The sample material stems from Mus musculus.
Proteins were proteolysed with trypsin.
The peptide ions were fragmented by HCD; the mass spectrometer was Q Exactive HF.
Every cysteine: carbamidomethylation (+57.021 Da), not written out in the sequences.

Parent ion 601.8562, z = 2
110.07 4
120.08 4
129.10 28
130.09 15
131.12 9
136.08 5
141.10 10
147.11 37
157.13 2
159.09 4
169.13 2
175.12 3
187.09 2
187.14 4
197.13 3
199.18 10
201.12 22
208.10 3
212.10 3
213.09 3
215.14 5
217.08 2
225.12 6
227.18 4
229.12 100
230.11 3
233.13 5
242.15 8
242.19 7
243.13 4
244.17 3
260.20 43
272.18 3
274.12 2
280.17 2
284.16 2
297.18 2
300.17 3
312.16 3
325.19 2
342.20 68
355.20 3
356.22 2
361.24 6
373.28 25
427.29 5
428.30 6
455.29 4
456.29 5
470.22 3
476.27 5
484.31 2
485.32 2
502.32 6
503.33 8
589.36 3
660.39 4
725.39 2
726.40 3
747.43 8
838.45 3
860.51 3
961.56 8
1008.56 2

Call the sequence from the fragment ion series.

Precursor m/z 601.8562, charge 2+, neutral mass 1201.698 Da.

y ions read from the C-terminal end; the starting point is water plus a proton (19.018):
y1 147.11: +128.09 = K
y2 260.20: +113.09 = L/I
y3 361.24: +101.04 = T
y4 476.27: +115.03 = D
y5 589.36: +113.09 = L/I
y6 660.39: +71.03 = A
y7 747.43: +87.04 = S
y8 860.51: +113.08 = L/I
y9 961.56: +101.05 = T
From the end of the y ladder to the whole peptide (MH+): 241.15 = possibly L/I + Q

The steps fix (241.15 Da)TLSALDTLK, where a mass stands for residues that they leave open. Mass does not tell L from I, so L stands for either.

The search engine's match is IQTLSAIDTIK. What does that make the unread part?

The gap of 241.15 is IQ, calculated 241.143.
Its calculated mass is 1201.692 Da, and the precursor gives 1201.698.

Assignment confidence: very strong, 99%
Ion assignments: y(1)-H2O (129.10), y(1)-NH3 (130.09), y(1) (147.11), b(2)-NH3 (225.12), b(2) (242.15), y(2)-H2O (242.19), y(2) (260.20), b(3)-H2O (325.19), y(3) (361.24), y(4) (476.27), y(5) (589.36), y(6) (660.39), y(7) (747.43), y(8) (860.51), y(9) (961.56)